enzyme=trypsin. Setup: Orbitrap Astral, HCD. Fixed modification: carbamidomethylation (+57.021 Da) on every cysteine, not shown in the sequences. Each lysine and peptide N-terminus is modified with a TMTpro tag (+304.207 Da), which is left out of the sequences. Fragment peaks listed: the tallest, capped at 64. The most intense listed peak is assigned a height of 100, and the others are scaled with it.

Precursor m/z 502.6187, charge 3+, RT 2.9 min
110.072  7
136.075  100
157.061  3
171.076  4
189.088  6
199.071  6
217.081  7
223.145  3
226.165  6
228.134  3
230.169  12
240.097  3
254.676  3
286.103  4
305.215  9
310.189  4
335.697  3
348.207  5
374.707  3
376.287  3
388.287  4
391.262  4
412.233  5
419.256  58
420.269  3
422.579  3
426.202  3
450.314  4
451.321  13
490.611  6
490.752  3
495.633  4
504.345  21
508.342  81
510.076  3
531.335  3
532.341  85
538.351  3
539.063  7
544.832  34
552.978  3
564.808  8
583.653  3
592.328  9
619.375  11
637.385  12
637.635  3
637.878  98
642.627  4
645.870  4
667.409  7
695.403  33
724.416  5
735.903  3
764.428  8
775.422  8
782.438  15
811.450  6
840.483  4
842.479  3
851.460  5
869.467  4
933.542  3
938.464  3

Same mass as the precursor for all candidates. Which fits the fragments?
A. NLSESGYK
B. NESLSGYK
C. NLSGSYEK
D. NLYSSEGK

D; NLYSSEGK. Ion matches (b and y): 5 for A, 3 for B, 5 for C and 12 for D.

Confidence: very strong, 99%
Interpreted peaks:
m/z 136.08: imm(Y)
m/z 189.09: int SE-CO
m/z 199.07: int SE-H2O
m/z 217.08: int SE
m/z 226.17: y1²⁺
m/z 254.68: y2²⁺
m/z 305.22: tag ion
m/z 310.19: y3-H2O²⁺
m/z 391.26: a1
m/z 419.26: b1
m/z 451.32: y1
m/z 504.35: a2
m/z 508.34: y2
m/z 532.34: b2
m/z 619.38: y3-H2O
m/z 637.39: y3
m/z 667.41: a3
m/z 695.40: b3
m/z 724.42: y4
m/z 764.43: b4-H2O
m/z 782.44: b4
m/z 811.45: y5
m/z 851.46: b5-H2O
m/z 869.47: b5